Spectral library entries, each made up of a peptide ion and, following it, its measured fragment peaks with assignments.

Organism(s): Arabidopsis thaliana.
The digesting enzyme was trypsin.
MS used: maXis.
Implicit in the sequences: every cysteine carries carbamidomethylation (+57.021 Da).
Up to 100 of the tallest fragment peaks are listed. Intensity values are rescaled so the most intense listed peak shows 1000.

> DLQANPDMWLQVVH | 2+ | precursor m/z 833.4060
1124.55 -> 1000 <y9>
779.95 -> 933
357.18 -> 374 <b3>
714.43 -> 367
428.21 -> 319 <b4>
1192.57 -> 297
951.06 -> 296
823.44 -> 292
1044.56 -> 275
995.49 -> 262
1210.59 -> 259
542.26 -> 247 <b5>
1309.63 -> 237 <y11>
639.33 -> 232
878.43 -> 227
816.37 -> 224
781.43 -> 208 <y6>
605.80 -> 195
991.50 -> 189
894.50 -> 183
1109.53 -> 179
1200.68 -> 179
835.43 -> 164
1038.21 -> 162
937.48 -> 158
710.84 -> 156 <y12-NH3^2+>
465.28 -> 155
912.47 -> 154 <y7>
870.42 -> 148
710.34 -> 148 <y12-H2O^2+>
595.36 -> 146 <y5>
524.22 -> 146
830.49 -> 142
646.31 -> 137 <y11-H2O^2+>
969.49 -> 134
758.41 -> 132
455.22 -> 130
676.37 -> 127
1022.44 -> 127
657.89 -> 125
596.79 -> 122
1438.70 -> 120
779.37 -> 118
835.96 -> 118
796.91 -> 117
1241.62 -> 117
458.19 -> 109
354.21 -> 109 <y3>
1239.59 -> 108 <y10 isotope>
1028.52 -> 106
815.38 -> 105
764.85 -> 104
229.11 -> 102 <b2>
1027.50 -> 102 <y8>
680.32 -> 102
655.30 -> 101
559.23 -> 100
412.15 -> 100
314.14 -> 100 <int QAN>
296.16 -> 98
845.44 -> 97
561.24 -> 94
885.39 -> 92 <b8>
345.11 -> 92
932.48 -> 92
852.41 -> 92
750.11 -> 91
1165.57 -> 91
899.41 -> 91
213.09 -> 89
262.15 -> 86
1238.59 -> 86 <y10>
636.28 -> 86
946.48 -> 83
965.42 -> 83
555.20 -> 83
636.34 -> 83
590.24 -> 82
1305.67 -> 82
714.48 -> 82
480.21 -> 81
900.48 -> 80
1016.54 -> 80
1072.57 -> 80
1427.84 -> 80
701.32 -> 80
941.49 -> 79
768.35 -> 79
1049.51 -> 78
663.27 -> 78
752.86 -> 76
1090.52 -> 75
755.32 -> 74
379.71 -> 74
791.39 -> 73
894.99 -> 73
795.41 -> 73
754.32 -> 72
540.29 -> 71
720.35 -> 70
Match confidence: 0.99